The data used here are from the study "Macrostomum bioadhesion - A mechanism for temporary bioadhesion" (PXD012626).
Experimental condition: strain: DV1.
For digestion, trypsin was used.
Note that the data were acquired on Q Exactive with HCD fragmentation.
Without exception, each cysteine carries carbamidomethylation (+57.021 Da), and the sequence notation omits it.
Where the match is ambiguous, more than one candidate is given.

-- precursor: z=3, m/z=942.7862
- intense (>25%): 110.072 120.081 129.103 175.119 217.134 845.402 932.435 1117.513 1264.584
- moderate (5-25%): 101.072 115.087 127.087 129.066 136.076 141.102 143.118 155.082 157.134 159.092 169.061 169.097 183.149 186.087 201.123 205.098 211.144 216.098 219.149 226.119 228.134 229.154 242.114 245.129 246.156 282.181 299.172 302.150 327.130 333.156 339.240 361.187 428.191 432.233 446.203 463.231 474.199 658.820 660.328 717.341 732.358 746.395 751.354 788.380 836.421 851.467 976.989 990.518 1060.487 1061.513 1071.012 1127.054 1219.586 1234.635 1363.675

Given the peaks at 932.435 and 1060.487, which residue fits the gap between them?
The gap equals 128.052 and corresponds to glutamine (Q), which has a residue mass of 128.059.

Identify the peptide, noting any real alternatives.
SGPFGQIFRPDNFVFGQSGAGNNWAR - near certain

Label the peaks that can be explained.
101.072 immonium Q; 120.081 immonium F; 127.087 internal-GP-CO; 129.066 internal-GA; 155.082 internal-GP; 159.092 immonium W; 175.119 y1; 186.087 internal-GQ; 205.098 internal-FG; 216.098 internal-QS; 217.134 internal-PF-CO; 242.114 b3; 245.129 internal-PF; 246.156 y2; 299.172 internal-GQI; 302.150 internal-GPF; 327.130 internal-PDN; 333.156 internal-FGQ; 361.187 internal-NFV; 428.191 b5-H2O; 432.233 y3; 446.203 b5; 474.199 internal-PDNF; 658.820 b12(2+); 660.328 y5; 717.341 y6; 732.358 b13(2+); 788.380 y7; 845.402 y8; 932.435 y9; 990.518 b9; 1060.487 y10; 1061.513 y19-H2O(2+); 1117.513 y11; 1127.054 y20(2+); 1219.586 y22(2+); 1264.584 y12

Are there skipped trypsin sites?
No missed cleavages.

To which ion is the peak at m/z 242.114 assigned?
Assignment for m/z 242.114: b3, i.e. the first 3 residues (SGP), charge 1+.